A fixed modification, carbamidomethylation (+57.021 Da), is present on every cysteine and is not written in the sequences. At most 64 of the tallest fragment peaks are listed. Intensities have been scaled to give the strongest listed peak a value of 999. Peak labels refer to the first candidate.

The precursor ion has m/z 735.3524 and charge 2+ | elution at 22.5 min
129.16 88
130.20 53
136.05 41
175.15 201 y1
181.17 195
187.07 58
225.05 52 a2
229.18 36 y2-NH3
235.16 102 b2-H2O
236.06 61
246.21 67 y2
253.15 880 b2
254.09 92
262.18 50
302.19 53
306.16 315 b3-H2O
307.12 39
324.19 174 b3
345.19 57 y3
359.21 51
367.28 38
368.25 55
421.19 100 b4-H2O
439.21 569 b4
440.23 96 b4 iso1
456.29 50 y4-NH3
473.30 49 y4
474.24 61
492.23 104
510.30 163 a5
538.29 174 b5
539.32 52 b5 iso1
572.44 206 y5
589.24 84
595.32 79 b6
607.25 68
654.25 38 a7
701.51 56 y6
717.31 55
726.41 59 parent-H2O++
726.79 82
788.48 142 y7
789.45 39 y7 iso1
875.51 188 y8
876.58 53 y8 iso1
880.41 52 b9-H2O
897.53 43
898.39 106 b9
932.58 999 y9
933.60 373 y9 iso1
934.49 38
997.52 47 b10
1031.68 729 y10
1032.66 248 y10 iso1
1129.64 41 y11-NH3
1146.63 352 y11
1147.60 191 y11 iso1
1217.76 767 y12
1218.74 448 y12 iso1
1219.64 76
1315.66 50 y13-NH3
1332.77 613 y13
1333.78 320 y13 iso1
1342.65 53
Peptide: HDADVGSSEVQVAR
Confidence: 99%
Next best: none found
Mods: none
Calculated monoisotopic mass: 1468.6906 Da
Error: -0.3 ppm
Explained intensity: 86%
Bonds covered: 13 of 13
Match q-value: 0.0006
Protein: 30S ribosomal protein S15 (CHLRE_06g264300v5, A8HWZ8)
Position in protein: 53-66
Organism: Chlamydomonas reinhardtii
Neutral mass: 1468.690 Da

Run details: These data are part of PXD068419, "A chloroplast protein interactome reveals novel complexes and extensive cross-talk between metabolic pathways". Sampled organism(s): Chlamydomonas reinhardtii. The sample: material: cells; genotype: expressing Venus-3xFLAG-tagged chloroplast protein; treatment: anti-FLAG affinity purification; medium: TP medium, air bubbling, 150 umol photons m-2 s-1 light; extract: FLAG pull-down eluate, in-gel tryptic digest. Proteolytic enzyme: trypsin. MS used: Orbitrap Fusion Lumos. MS2 resolution: low (0.5 m/z tolerance).